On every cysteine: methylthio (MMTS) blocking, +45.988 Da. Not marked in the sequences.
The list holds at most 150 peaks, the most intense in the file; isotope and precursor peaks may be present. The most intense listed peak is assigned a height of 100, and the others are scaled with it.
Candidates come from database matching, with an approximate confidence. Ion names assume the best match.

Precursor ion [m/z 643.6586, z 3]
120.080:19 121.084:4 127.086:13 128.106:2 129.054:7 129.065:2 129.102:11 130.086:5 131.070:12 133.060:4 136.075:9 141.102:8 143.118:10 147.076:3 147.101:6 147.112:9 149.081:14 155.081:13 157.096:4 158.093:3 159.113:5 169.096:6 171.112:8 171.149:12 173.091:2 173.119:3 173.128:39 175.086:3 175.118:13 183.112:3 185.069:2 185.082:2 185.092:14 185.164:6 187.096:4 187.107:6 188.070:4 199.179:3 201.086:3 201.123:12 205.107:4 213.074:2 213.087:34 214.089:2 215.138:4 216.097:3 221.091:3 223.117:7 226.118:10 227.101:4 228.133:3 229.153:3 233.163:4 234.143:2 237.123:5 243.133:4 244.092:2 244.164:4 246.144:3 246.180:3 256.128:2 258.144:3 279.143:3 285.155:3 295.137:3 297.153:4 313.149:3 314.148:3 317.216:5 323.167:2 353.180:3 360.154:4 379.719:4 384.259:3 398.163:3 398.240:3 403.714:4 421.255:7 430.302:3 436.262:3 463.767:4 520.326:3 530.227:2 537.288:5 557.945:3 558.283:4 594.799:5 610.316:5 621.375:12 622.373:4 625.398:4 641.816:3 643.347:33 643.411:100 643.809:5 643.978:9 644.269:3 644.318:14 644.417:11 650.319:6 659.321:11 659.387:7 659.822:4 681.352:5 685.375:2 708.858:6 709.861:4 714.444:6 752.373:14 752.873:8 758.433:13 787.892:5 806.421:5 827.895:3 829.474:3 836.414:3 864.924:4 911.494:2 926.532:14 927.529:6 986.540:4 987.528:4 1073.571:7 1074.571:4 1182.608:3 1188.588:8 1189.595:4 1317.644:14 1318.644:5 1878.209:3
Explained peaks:
  175.118 y1
  421.255 y3
  520.326 y4
  621.375 y5
  758.433 y6
  379.719 y6^2
  436.262 y7^2
  986.540 y8
  1073.571 y9
  537.288 y9^2
  1188.588 y10
  594.799 y10^2
  1317.644 y11
  659.321 y11^2
  708.858 y12^2
  752.373 y13^2
  787.892 y14^2
  836.414 y15^2
  557.945 y15^3
  864.924 y16^2
  201.123 b2
  258.144 b3
  158.093 y1-NH3
  650.319 y11-H2O^2
  827.895 y15-NH3^2
  183.112 b2-H2O
  173.128 a2
  226.118 internal-GPA
  256.128 internal-PAS
  313.149 internal-GPAS
  120.080 imm(F)
  121.084 imm(F) M+1
  558.283 y15^3 M+1
  622.373 y5 M+1
  659.822 y11^2 M+1
  752.873 y13^2 M+1
  1074.571 y9 M+1
  1189.595 y10 M+1
  1318.644 y11 M+1
ID: SLGPASVEDSDLHTVFVR
Estimated probability: 99%
Lower-ranked matches: -
Modified residues: none
Molecular formula: C84H133N23O29
Calculated mass: 1927.9640 Da
Mass error: -5.2 ppm
Cleavages seen: 15 of 17
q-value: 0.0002
Observed mass: 1927.954 Da
Order not fixed by the main ion series: S1-L2, F16-V17

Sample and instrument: Origin (species): Marchantia polymorpha. Digestion: trypsin. Spectra were recorded on Orbitrap Exploris 480 using HCD fragmentation.